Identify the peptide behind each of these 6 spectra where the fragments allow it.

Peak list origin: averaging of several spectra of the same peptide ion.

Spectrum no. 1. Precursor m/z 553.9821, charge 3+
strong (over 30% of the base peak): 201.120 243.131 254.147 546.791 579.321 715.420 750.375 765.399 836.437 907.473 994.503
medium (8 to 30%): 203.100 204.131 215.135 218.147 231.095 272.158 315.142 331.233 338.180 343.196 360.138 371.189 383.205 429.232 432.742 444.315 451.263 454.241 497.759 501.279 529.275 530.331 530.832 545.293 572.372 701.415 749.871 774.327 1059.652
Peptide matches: {"TEELQPYVLNVVKK": "60%", "another sequence or form": "40%"}
Ion assignments: y9 1059.652, y9^2+ 530.331, y12^2+ 715.420, b2 231.095, b3 360.138, a2 203.100, y9^2+ isotope 530.832

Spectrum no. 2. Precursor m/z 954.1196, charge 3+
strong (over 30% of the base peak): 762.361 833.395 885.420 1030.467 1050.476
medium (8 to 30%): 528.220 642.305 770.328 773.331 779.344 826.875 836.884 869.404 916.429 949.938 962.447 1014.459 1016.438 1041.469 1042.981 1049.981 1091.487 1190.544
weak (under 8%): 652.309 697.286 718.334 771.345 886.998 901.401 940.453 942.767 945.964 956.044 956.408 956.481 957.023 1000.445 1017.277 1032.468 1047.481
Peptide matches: {"RETDAEAASVPVDSEIVEEAPSSQSTR": "90%"}
Elemental formula: C116H190N34O50 | Theoretical neutral mass: 2859.3370 Da | Residues whose order the peaks leave open: R1-A7, A8-V10, P11-E15, P21-R27
Ion assignments: y7 762.361, y8 833.395, y9 962.447, y10 1091.487, y11 1190.544, y12^2+ 652.309, b7 773.331, b10 1030.467, b15^2+ 779.344, b17^2+ 885.420, b18^2+ 949.938, b19^2+ 1014.459, b20^2+ 1049.981, y19-NH3^2+ 1000.445, b15-H2O^2+ 770.328, b16-H2O^2+ 826.875, b20-NH3^2+ 1041.469, internal PVDSE 528.220, b20^2+ isotope 1050.476

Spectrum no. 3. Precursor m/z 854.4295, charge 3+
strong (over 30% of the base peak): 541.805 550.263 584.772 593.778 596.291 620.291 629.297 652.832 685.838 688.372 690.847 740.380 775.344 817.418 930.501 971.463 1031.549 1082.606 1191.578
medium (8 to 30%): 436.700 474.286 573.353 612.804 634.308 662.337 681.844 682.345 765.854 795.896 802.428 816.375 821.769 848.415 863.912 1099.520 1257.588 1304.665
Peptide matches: {"RPQMDFPVQSAIC[+57.0215]TLEDVDVIK": "99%"}
Elemental formula: C111H181N29O36S2 | Theoretical neutral mass: 2560.2665 Da | Residues whose order the peaks leave open: R1-F6, D19-K22
Ion assignments: y4 474.286, y5 573.353, y6 688.372, y7 817.418, y8 930.501, y9 1031.549, y10 1191.578, y10^2+ 596.291, y11 1304.665, y11^2+ 652.832, y14^2+ 795.896, b6 775.344, b7^2+ 436.700, b8 971.463, b9 1099.520, b9^2+ 550.263, b10^2+ 593.778, b11 1257.588, b11^2+ 629.297, b12^2+ 685.838, b13^2+ 765.854, b14^2+ 816.375, b10-H2O^2+ 584.772, b11-H2O^2+ 620.291, b15-H2O^2+ 863.912, parent-H2O^3+ 848.415

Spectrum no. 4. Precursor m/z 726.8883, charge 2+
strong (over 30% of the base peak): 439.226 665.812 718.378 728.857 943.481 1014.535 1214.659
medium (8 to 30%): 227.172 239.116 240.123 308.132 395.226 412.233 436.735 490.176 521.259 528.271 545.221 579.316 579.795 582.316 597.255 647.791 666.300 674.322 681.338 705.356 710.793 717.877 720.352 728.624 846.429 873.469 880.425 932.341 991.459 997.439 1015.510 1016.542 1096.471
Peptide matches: {"THSLPVTPVGTTDK": "60%", "another sequence or form": "40%"}
Ion assignments: y5 521.259, y10 1014.535, y12 1214.659, b2 239.116, b4 439.226, b3-H2O 308.132, parent-H2O^2+ 717.877, parent-NH3^2+ 718.378, internal PVTP 395.226

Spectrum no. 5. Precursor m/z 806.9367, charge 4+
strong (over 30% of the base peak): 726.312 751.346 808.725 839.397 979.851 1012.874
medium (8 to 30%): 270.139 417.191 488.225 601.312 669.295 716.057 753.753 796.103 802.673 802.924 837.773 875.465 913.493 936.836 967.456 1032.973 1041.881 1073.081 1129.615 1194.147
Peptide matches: {"TSVEAILLVQEHNHPHILLLQIGNTFC[+57.0215]K": "90%"}
Elemental formula: C145H234N40O41S | Theoretical neutral mass: 3223.7176 Da | Residues whose order the peaks leave open: L8-L19, N24-K28
Ion assignments: y5 669.295, y6 726.312, y7 839.397, y8 967.456, y21^3+ 837.773, y22^3+ 875.465, y24^3+ 936.836, y25^3+ 979.851, y26^3+ 1012.874, y27^3+ 1041.881, b4 417.191, b5 488.225, b6 601.312, b19^2+ 1073.081, b20^2+ 1129.615, b21^3+ 796.103, b3-H2O 270.139, parent-NH3^4+ 802.673, parent-NH3^4+ isotope 802.924

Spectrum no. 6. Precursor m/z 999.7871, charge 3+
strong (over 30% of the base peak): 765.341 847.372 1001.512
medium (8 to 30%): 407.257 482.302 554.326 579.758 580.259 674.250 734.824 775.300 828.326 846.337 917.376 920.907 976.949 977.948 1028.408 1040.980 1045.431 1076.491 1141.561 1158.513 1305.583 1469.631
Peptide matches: {"SDQDDLTAAQIFYPC[+57.0215]MQC[+57.0215]ADIFFLK": "90%"}
Elemental formula: C133H197N31O42S3 | Theoretical neutral mass: 2996.3395 Da | Residues whose order the peaks leave open: S1-L6, P14-M16, Q17-I21, F23-K25
Ion assignments: y3 407.257, y4 554.326, y9 1141.561, y12^2+ 765.341, y15^2+ 976.949, y16^2+ 1040.980, y17^2+ 1076.491, b6 674.250, b7 775.300, b8 846.337, b9 917.376, b10 1045.431, b11 1158.513, b12 1305.583, b8-H2O 828.326, b10-NH3 1028.408

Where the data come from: Species: Zea mays. Frag. method: CID.